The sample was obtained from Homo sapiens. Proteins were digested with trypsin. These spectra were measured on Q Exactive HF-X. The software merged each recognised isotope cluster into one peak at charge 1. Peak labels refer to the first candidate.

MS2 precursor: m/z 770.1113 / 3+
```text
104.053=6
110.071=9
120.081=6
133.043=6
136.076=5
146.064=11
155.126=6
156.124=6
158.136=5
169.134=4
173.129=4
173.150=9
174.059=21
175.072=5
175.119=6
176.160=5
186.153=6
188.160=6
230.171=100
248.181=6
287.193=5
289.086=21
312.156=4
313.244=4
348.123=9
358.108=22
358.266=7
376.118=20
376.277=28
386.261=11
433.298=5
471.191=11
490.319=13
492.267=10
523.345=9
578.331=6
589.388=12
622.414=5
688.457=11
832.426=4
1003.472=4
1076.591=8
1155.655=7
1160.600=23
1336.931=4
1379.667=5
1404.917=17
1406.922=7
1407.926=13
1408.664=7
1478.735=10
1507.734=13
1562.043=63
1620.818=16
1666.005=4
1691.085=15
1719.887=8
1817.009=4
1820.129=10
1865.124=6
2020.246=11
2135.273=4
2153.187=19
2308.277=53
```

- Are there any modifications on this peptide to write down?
  Yes. Present: acetylation on the N-terminus, a TMT 6/10/11-plex tag on K9, a TMT 6/10/11-plex tag on K10 and a TMT 6/10/11-plex tag on K13.

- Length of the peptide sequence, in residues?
  The peptide is 13 residues long.

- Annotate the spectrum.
  376.28 = y1 | 523.35 = y2 | 622.41 = y3 | 1336.93 = y5 | 1562.04 = y7 | 1691.09 = y8 | 1820.13 = y9 | 2020.25 = y11 | 2135.27 = y12 | 174.06 = b1 | 289.09 = b2 | 376.12 = b3 | 358.27 = y1-H2O | 358.11 = b3-H2O | 471.19 = b4-H2O | 146.06 = a1 | 348.12 = a3 | 104.05 = imm M | 120.08 = imm F | 230.17 = intact tag

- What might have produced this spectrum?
  [+42.0106]-MDSLEEPQK[+229.1629]K[+229.1629]VFK[+229.1629] (0.99)

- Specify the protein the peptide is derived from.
  Activating transcription factor 7-interacting protein 1 (ATF7IP, Q6VMQ6), residues 1 to 13.

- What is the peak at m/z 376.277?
  Assignment for m/z 376.277: y1, i.e. the last residue (K), charge 1+.

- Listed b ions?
  b1, b2 and b3.

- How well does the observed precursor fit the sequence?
  The calculated m/z equals 770.1112; accordingly, the error equals +0.2 ppm.